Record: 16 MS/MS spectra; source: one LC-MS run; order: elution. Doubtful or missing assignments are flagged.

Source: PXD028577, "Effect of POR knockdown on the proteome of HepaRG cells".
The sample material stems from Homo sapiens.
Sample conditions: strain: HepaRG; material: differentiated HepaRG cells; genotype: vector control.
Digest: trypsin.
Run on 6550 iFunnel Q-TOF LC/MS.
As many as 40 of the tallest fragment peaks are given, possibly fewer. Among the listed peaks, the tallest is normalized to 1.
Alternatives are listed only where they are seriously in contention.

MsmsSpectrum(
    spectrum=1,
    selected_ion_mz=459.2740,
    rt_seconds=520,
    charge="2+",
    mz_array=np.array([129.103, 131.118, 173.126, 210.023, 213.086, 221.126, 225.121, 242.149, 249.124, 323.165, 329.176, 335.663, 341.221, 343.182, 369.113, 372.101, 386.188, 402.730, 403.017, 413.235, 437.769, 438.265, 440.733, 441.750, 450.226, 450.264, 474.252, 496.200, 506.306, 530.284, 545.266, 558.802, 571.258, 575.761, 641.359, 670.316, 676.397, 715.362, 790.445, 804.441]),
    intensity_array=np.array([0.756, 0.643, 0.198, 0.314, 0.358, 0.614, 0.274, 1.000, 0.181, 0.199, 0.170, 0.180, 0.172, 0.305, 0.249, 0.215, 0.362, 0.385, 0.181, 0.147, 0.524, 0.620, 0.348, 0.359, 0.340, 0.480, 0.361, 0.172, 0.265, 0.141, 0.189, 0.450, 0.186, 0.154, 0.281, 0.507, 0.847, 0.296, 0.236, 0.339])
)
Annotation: {"y6": 676.397, "y7²⁺ +Q": 402.730, "b2 +LQ": 242.149, "b3 +S": 329.176, "y1-H2O": 129.103, "b2-NH3": 225.121, "precursor-H2O²⁺": 450.264}
Plausible peptides:
  LQSK(carb)VTAK | 15%
  LQSKVTAK(carb) | 15%
The peaks do not settle the modification site.

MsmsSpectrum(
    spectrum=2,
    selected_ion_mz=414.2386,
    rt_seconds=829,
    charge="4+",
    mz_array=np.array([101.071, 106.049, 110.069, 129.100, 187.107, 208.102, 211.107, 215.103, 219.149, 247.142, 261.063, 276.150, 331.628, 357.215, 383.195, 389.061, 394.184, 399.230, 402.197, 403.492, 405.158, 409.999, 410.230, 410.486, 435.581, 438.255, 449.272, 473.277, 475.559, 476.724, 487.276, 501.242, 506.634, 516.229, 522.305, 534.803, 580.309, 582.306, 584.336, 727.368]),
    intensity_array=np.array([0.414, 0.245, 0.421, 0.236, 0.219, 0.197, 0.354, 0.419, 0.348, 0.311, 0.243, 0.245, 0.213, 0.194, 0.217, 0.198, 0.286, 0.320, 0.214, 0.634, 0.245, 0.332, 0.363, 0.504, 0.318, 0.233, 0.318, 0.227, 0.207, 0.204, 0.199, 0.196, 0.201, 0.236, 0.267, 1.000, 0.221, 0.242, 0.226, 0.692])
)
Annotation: none made
Plausible peptides: none found

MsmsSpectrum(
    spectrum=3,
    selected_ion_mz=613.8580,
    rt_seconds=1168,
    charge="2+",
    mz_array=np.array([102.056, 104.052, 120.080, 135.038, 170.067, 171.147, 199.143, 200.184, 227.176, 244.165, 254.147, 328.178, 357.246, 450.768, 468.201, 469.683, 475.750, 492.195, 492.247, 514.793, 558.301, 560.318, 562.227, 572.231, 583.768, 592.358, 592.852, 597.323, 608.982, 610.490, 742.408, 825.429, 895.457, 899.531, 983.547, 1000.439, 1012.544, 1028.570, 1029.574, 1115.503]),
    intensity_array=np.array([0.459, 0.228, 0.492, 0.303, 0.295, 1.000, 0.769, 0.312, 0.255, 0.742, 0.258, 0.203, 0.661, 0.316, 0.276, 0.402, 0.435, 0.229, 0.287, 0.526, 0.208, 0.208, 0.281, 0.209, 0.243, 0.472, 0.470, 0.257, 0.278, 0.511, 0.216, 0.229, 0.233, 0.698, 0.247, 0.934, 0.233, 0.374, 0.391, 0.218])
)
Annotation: {"y2 +PK": 244.165, "y3 +L": 357.246, "y8": 899.531, "y9 +E": 1028.570, "y9²⁺": 514.793, "b2 +VV": 199.143, "b9": 983.547, "a2": 171.147, "E immonium": 102.056, "y9 M+1": 1029.574}
Plausible peptides:
  VVESK(carb)NVALPK | 40%

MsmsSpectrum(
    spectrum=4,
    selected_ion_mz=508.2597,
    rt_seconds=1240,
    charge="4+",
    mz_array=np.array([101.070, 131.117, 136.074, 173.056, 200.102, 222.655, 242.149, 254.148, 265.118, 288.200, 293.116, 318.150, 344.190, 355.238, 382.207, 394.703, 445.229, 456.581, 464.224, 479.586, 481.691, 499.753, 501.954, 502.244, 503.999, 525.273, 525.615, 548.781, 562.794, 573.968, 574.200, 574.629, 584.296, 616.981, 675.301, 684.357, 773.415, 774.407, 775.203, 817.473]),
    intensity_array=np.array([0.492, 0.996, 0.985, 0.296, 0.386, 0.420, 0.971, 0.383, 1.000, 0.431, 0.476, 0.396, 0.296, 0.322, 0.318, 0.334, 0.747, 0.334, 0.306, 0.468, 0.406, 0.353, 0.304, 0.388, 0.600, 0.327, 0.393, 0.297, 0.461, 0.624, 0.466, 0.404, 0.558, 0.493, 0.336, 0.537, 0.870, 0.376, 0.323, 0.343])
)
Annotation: {"y3²⁺ +LRR": 222.655, "y9²⁺": 548.781, "y10²⁺ +A": 584.296, "y12²⁺ +SL": 684.357, "y12³⁺": 456.581, "b2 +YE": 293.116, "a2": 265.118, "precursor-NH3⁴⁺": 503.999, "internal LAG": 242.149, "Q immonium": 101.070, "Y immonium": 136.074}
Plausible peptides:
  YEELQSLAGK(carb)HGDDLRR | 35%

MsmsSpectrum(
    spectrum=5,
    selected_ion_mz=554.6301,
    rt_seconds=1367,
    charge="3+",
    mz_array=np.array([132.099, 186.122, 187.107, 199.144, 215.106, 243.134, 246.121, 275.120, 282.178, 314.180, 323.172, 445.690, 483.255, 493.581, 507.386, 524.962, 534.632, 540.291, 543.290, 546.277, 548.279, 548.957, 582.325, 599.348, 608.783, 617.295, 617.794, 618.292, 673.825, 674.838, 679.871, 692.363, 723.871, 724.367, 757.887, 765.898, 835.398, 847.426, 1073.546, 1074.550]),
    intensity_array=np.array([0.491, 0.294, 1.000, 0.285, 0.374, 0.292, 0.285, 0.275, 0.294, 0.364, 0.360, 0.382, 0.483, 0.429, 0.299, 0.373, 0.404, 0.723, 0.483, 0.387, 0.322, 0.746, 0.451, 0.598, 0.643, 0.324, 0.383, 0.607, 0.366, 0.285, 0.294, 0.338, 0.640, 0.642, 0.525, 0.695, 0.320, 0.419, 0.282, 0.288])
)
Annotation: {"y1 +L": 132.099, "b5": 599.348, "b13²⁺": 765.898, "y2-H2O": 243.134, "y11-NH3²⁺": 673.825, "b3-NH3": 282.178, "b5-NH3": 582.325, "b12-H2O²⁺": 692.363, "precursor-NH3³⁺": 548.957, "internal PPQ": 323.172}
Plausible peptides:
  KAVEK(carb)PPQTEHIEL | 25%
  (carb)-KAVEKPPQTEHIEL | 10%
The peaks do not settle the modification site.

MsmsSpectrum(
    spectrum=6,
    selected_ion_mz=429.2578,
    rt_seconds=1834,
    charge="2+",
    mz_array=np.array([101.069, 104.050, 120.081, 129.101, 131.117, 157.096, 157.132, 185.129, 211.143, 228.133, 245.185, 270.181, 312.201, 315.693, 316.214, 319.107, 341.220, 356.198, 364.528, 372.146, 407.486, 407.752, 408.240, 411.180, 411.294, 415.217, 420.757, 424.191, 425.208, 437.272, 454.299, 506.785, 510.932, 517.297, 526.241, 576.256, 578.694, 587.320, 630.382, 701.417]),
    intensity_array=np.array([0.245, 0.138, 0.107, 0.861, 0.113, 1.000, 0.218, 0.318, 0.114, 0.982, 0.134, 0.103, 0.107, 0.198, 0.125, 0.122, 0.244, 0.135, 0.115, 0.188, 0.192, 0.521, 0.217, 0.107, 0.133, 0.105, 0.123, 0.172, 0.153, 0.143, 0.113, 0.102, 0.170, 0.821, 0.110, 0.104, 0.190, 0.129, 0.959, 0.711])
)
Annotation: {"y4": 517.297, "y5 +L": 630.382, "y5²⁺": 315.693, "y6 +A": 701.417, "b1 +(carb)-L": 157.096, "b2 +A": 228.133, "b3 +L": 341.220, "b4 +I": 454.299, "a1": 129.101, "internal AL-CO": 157.132, "internal AL": 185.129, "Q immonium": 101.069}
Plausible peptides:
  (carb)-LALIQEK | 80%

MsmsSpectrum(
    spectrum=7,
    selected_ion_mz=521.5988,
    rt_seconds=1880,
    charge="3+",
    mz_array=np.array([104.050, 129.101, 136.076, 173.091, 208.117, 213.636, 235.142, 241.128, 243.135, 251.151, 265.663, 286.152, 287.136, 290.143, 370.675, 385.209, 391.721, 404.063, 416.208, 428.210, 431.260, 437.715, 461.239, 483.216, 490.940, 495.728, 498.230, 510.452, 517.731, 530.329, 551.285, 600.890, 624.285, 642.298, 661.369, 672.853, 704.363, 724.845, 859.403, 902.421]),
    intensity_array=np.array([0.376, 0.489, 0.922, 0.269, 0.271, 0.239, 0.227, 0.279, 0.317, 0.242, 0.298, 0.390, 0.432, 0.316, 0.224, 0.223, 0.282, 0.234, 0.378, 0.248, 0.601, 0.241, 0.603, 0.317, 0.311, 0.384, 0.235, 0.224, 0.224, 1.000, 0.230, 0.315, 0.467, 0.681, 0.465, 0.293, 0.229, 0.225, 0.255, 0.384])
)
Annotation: none made
Plausible peptides: no confident match

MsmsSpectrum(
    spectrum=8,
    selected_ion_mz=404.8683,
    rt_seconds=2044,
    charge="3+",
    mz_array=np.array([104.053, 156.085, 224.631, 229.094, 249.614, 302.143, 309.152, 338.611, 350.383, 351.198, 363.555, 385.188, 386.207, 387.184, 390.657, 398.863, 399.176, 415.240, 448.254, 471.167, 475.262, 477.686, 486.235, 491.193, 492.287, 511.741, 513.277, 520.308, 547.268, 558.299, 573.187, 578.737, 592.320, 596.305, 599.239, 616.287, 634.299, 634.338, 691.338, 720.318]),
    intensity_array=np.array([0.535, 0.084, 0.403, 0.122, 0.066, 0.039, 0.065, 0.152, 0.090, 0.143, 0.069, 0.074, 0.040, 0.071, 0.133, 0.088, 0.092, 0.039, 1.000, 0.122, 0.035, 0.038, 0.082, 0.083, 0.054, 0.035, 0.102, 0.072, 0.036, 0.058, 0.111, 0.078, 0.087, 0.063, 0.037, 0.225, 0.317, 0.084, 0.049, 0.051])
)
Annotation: {"y3 +GFK": 351.198, "y4 +P": 448.254, "y4²⁺": 224.631, "b4": 547.268, "b5 +S": 634.299, "b5-H2O": 616.287, "precursor-H2O³⁺": 398.863, "M immonium": 104.053}
Plausible peptides:
  (carb)-MPKFSMPGFK | 35%

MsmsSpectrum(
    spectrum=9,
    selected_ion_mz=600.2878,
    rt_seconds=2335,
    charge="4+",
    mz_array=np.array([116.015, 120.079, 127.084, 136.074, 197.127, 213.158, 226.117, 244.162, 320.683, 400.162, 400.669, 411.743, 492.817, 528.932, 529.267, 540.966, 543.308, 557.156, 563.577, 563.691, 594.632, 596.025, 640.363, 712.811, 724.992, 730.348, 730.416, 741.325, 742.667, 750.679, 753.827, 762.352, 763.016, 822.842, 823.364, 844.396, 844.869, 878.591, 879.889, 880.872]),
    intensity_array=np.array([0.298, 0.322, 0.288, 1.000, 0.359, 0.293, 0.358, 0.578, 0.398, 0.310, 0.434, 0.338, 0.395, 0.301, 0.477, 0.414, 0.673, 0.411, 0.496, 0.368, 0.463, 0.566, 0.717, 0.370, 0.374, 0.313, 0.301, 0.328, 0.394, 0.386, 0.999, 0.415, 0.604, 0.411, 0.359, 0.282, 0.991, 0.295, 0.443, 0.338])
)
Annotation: none made
Plausible peptides: unidentified

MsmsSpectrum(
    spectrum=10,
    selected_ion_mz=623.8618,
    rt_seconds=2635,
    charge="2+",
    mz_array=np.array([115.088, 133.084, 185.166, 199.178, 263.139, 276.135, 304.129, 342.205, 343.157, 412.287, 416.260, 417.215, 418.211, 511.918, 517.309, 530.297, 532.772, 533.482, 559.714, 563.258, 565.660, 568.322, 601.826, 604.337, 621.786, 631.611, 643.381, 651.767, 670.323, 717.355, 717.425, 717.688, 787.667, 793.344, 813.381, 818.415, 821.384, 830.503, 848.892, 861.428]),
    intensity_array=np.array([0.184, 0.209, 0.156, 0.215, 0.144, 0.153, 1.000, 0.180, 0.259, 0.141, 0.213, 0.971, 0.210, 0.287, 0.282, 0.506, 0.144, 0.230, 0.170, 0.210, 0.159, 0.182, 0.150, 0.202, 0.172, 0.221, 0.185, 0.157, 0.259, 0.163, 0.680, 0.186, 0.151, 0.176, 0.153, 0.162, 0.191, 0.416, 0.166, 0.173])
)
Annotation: {"y3 +QIR": 416.260, "y4 +T": 517.309, "y5 +S": 604.337, "y6 +I": 717.425, "y7 +L": 830.503, "b2 +(carb)-PY": 304.129, "b3 +L": 417.215, "b4 +L": 530.297, "b5 +I": 643.381, "a2": 276.135}
Plausible peptides:
  (carb)-PYLLISTQIR | 90%
Bond coverage: 6 of 9; Source protein: GTP cyclohydrolase 1 feedback regulatory protein (GCHFR, P30047); Position in protein: 2-11

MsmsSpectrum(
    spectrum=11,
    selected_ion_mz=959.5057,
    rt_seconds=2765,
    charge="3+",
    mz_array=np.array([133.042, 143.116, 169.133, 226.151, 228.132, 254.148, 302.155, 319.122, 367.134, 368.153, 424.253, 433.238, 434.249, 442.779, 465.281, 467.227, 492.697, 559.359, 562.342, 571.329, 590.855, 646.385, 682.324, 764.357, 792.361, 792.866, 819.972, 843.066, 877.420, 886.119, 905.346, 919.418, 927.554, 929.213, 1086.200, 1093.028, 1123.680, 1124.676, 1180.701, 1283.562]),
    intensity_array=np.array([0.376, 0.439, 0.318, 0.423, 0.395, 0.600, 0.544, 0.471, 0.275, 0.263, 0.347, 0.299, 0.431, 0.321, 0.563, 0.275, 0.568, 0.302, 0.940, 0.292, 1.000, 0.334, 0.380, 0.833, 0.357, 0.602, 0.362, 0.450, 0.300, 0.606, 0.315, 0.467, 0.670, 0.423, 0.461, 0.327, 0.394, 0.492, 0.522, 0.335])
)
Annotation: {"y5": 559.359, "y6 +S": 646.385, "y9 +PAI": 927.554, "y11 +PV": 1123.680, "y11²⁺": 562.342, "y12 +G": 1180.701, "y12²⁺": 590.855, "b4": 433.238, "internal GIG": 228.132, "internal GPV": 254.148, "internal IMG": 302.155, "internal VGYF": 467.227, "C(cam) immonium": 133.042, "y11 M+1": 1124.676}
Plausible peptides:
  IVGYFVSGC(cam)DPSIMGIGPVPAISGALKK(carb) | 30%
  IVGYFVSGC(cam)DPSIMGIGPVPAISGALK(carb)K | 10%
The peaks do not settle the modification site.

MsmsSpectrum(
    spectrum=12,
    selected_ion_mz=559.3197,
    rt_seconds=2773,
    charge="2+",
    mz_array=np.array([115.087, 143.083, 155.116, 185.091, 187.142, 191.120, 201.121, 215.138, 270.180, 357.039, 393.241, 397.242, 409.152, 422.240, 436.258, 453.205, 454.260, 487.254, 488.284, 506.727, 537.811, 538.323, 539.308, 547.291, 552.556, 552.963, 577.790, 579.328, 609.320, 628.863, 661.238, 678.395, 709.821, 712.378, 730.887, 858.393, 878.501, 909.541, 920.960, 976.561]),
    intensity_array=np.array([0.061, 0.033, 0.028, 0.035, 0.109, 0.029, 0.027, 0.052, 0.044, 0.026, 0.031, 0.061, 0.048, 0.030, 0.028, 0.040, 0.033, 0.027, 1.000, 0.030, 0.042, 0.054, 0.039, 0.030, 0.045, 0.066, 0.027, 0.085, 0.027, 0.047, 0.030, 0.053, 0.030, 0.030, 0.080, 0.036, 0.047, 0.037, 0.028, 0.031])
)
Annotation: {"y5": 579.328, "y6 +V": 678.395, "y8 +SL": 878.501, "y9²⁺ +P": 488.284, "b1 +(carb)-V": 143.083, "b4-H2O": 422.240, "a1": 115.087, "internal PS": 185.091, "internal LVG": 270.180}
Plausible peptides:
  (carb)-VPSLVGSFIR | 25%

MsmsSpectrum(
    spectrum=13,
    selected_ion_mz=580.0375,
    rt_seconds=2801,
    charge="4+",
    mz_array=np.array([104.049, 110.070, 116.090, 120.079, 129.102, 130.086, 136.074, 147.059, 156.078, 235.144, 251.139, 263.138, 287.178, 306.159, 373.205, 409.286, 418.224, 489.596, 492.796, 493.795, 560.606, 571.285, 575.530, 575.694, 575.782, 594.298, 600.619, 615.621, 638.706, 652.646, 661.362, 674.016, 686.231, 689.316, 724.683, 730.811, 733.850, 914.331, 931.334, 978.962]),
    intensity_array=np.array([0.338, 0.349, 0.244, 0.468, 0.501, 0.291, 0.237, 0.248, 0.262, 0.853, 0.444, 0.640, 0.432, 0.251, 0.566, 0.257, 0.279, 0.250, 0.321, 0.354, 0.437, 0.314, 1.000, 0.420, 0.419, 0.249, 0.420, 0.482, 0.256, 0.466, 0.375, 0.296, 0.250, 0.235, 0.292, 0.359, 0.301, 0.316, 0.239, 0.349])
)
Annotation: {"y3 +PEK": 373.205, "y5²⁺ +HT": 306.159, "y12²⁺": 733.850, "y17³⁺": 652.646, "b2 +VY": 263.138, "y1-H2O": 129.102, "y1-NH3": 130.086, "y11-H2O²⁺": 689.316, "a2": 235.144, "precursor-H2O⁴⁺": 575.530, "precursor-NH3⁴⁺": 575.782, "H immonium": 110.070, "F immonium": 120.079, "Y immonium": 136.074}
Plausible peptides:
  VYVPTGFSAFPFELLHTPEK with a potassium ion in place of a proton (+37.956 Da) (unlocalised) | 40%

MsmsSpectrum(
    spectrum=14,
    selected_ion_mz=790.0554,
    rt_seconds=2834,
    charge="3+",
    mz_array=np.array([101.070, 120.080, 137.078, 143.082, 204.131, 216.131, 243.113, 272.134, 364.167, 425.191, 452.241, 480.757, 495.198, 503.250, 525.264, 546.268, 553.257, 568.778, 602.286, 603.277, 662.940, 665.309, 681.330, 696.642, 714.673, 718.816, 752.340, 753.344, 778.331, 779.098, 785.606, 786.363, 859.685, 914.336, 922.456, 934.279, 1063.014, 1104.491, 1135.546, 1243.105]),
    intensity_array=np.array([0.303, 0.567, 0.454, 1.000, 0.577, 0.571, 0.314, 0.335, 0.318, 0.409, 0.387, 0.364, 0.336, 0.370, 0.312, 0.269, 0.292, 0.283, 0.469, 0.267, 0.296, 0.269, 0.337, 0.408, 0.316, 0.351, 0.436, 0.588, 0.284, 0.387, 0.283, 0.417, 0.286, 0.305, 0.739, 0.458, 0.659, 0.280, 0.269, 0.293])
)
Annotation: {"y3 +GC(cam)K": 364.167, "y4 +M": 495.198, "y6 +AV": 665.309, "y7 +S": 752.340, "y9 +GL": 922.456, "y12 +GGV": 1135.546, "y22²⁺": 1063.014, "b1 +(carb)-V": 143.082, "a2": 216.131, "F immonium": 120.080}
Plausible peptides:
  (carb)-VTPGSTC(cam)AVFGLGGVGLSAVMGC(cam)K | 30%

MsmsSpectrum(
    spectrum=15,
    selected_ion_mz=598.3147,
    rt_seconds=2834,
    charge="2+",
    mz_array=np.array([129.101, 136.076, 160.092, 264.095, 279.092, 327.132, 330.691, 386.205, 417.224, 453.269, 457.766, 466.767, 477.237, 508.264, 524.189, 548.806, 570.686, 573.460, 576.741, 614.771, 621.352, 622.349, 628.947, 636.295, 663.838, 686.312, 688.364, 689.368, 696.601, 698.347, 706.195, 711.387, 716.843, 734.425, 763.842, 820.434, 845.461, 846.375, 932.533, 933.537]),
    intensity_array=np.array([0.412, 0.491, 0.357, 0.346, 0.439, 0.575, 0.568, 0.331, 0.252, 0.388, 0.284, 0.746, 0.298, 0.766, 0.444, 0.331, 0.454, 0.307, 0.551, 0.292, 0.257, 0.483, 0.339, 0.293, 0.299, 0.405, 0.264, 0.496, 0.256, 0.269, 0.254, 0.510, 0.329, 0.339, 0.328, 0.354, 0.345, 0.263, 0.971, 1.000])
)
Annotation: {"y3 +WFR": 508.264, "y4 +L": 621.352, "y5 +L": 734.425, "y7 +PT": 932.533, "y7²⁺": 466.767, "b2 +(carb)-GY": 264.095, "b6": 688.364, "y7-H2O²⁺": 457.766, "Y immonium": 136.076, "y7 M+1": 933.537}
Plausible peptides:
  (carb)-GYPTLLWFR | 75%

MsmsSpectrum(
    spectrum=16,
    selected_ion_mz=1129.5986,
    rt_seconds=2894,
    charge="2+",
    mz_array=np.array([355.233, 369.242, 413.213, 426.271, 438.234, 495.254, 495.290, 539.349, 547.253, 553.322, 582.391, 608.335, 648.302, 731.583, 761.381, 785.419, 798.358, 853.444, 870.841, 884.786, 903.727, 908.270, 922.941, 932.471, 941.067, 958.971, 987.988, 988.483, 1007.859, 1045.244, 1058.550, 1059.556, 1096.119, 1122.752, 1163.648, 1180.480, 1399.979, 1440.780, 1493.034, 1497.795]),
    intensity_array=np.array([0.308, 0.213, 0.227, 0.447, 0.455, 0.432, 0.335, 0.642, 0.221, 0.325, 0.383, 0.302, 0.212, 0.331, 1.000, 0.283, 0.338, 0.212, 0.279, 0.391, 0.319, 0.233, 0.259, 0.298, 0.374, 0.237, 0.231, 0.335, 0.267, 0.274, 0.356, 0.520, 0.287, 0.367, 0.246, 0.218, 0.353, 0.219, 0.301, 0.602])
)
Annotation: {"y4": 438.234, "y5 +G": 495.254, "y6 +I": 608.335, "y10": 1058.550, "y14": 1440.780, "y15 +G": 1497.795, "y20²⁺": 987.988, "b4": 355.233, "b5 +A": 426.271, "b6 +I": 539.349, "b8 +C(triox)A": 761.381, "y20²⁺ M+1": 988.483}
Plausible peptides:
  GLIAAIC(triox)AGPTALLAHEIGFGSK | 40%